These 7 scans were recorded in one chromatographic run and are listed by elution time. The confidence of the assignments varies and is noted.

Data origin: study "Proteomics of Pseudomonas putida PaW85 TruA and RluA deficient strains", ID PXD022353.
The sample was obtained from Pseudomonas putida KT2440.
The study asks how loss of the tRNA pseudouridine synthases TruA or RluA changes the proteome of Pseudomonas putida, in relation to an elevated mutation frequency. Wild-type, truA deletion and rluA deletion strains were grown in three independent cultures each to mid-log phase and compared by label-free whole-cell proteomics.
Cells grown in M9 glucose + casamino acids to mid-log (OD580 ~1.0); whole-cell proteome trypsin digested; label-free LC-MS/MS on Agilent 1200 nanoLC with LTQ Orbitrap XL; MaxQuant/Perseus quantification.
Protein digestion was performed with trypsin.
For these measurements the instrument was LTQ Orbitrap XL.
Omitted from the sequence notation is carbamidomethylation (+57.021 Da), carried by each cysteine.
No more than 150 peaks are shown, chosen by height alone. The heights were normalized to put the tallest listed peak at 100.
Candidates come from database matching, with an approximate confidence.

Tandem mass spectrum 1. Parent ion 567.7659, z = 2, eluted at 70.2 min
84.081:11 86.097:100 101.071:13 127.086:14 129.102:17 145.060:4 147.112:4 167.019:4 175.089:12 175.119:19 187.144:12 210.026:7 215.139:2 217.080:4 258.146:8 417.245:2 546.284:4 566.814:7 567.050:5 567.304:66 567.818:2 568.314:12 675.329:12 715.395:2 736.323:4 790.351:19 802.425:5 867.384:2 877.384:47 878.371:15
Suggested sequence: SGLSDEEIER [confident, 99%]
Intensity explained: 49% | Cleavages seen: 7 of 9 | Protein: Chaperone protein DnaK (dnaK, Q88DU2) | Protein's organism: Pseudomonas putida
What each peak is: 86.097 (L/I immonium); 877.384 (y7); 790.351 (y6); 175.119 (y1); 675.329 (y5); 258.146 (b3); 546.284 (y4); 145.060 (b2); 417.245 (y3)

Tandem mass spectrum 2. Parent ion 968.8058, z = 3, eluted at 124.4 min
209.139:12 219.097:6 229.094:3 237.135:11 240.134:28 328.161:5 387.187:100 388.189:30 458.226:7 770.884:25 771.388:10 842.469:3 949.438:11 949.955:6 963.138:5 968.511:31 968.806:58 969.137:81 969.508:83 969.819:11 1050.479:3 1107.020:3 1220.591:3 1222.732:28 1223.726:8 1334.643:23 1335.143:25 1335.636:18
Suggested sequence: HVEVQVLSDGQGN[Deamidated]AIHLGDRDCSLQR [tentative, 55%]; else HVEVQVLSDGQ[Deamidated]GNAIHLGDRDCSLQR [doubtful, 5%]
These differ only in where the modification sits.
What each peak is (top candidate): 969.137 (precursor(3+)+i); 968.806 (precursor(3+)); 1335.143 (y24(2+)+i); 770.884 (y13(2+)); 1334.643 (y24(2+)); 1335.636 (y24(2+)+2i); 209.139 (a2); 237.135 (b2); 949.438 (y17(2+)); 771.388 (y13(2+)+i); 963.138 (precursor-17(3+)); 1107.020 (y20(2+)); 1220.591 (y22(2+)); 1050.479 (y19(2+))

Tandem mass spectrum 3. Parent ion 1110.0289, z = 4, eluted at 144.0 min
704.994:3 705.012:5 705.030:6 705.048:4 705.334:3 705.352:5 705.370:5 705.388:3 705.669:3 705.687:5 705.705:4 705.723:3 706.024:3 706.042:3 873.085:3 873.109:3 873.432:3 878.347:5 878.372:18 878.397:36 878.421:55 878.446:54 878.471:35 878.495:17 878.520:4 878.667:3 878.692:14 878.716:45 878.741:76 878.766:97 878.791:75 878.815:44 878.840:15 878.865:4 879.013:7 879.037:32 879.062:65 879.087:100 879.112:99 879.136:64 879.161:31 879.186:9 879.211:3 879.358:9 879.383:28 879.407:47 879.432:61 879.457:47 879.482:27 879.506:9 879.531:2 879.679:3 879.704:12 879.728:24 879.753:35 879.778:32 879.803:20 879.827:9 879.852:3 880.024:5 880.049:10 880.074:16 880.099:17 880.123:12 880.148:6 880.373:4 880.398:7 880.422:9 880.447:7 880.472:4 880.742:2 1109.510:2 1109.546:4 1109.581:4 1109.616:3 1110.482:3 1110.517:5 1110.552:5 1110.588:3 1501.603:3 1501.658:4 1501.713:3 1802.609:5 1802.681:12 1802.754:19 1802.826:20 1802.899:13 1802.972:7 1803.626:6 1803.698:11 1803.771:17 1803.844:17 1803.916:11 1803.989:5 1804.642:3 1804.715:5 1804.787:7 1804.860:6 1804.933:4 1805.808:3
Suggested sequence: SFFNGFRRDAHPMAVMCGVVGALSAFYHDSLDINNPQHR via the M+3 peak [tentative, 40%]; else SFFN[Deamidated]GFRRDAHPMAVMCGVVGALSAFYHDSLDINNPQHR via the M+2 peak [doubtful, 10%]
The extra dalton could be deamidation or an isotope peak.
What each peak is (top candidate): 878.421 (y14(2+)); 878.471 (y7); 1501.713 (y27(2+))

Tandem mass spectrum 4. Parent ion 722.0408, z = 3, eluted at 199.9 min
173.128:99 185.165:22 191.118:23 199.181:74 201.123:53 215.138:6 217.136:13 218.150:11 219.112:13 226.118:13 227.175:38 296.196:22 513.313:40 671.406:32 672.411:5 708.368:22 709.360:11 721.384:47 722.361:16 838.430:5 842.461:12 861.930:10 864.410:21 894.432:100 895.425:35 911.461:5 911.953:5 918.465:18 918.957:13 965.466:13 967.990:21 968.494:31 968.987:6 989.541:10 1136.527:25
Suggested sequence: IISIGSVVGAMGNAGQ[Deamidated]ANYAAAK [leaning, 70%]; else IISIGSVVGAMGNAGQAN[Deamidated]YAAAK [doubtful, 15%]
These differ only in where the modification sits.
Protein: 3-oxoacyl-[acyl-carrier-protein] reductase (fabG, Q88LL6) | Protein's organism: Pseudomonas putida
What each peak is (top candidate): 894.432 (y9); 199.181 (a2); 201.123 (y2-17); 227.175 (b2); 1136.527 (y12); 708.368 (y7); 296.196 (b3-18); 965.466 (y10); 218.150 (y2)

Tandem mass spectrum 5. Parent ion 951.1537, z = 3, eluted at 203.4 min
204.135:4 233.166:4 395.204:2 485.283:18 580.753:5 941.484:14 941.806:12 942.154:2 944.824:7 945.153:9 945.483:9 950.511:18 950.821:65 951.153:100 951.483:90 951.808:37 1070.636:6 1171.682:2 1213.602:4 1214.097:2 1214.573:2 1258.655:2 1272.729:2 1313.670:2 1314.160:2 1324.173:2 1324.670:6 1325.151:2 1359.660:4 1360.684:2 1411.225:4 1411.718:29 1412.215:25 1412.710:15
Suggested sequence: ECENREQTLLFSATTGGAALRDIIGK via the M+1 peak [tentative, 60%]
What each peak is: 951.153 (precursor(3+)+i); 951.483 (precursor(3+)+2i); 950.821 (precursor(3+)); 945.153 (precursor-18(3+)+i); 945.483 (precursor-18(3+)+2i); 944.824 (precursor-18(3+)); 1324.670 (b24(2+)+i); 1070.636 (y11); 580.753 (b9(2+)); 204.135 (y2); 1171.682 (y12); 1272.729 (y13); 1324.173 (b24(2+))

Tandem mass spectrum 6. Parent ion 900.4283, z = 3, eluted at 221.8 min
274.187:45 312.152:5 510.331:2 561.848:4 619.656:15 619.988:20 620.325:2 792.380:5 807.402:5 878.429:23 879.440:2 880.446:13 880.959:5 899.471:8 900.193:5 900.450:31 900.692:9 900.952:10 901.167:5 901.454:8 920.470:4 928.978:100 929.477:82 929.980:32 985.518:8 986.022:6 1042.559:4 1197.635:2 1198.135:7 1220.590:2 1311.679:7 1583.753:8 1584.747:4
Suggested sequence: GHVPFLDM[Oxidation]AYQGFGDGIAEDAFAVR [doubtful, 35%]
What each peak is: 274.187 (y2); 878.429 (y8); 807.402 (y7); 1220.590 (y12); 879.440 (y8+i)

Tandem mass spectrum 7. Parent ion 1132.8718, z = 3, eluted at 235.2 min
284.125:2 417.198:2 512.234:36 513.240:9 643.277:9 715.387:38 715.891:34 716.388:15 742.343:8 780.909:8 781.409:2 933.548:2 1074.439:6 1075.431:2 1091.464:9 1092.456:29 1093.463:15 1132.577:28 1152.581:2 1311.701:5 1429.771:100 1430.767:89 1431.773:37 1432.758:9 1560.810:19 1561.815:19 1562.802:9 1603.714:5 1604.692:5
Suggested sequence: TTDVTGNCELPEGVEMVM[Oxidation]PGDNVQMTVTLIK via the M+2 peak [doubtful, 25%]; else TTDVTGNCELPEGVEM[Oxidation]VMPGDNVQMTVTLIK via the M+2 peak [doubtful, 15%]; else TTDVTGNCELPEGVEMVMPGDNVQM[Oxidation]TVTLIK via the M+2 peak [doubtful, 10%]
These differ only in where the modification sits.
What each peak is (top candidate): 1091.464 (b10); 1074.439 (b10-17); 1152.581 (y21(2+)); 933.548 (y8); 417.198 (b4)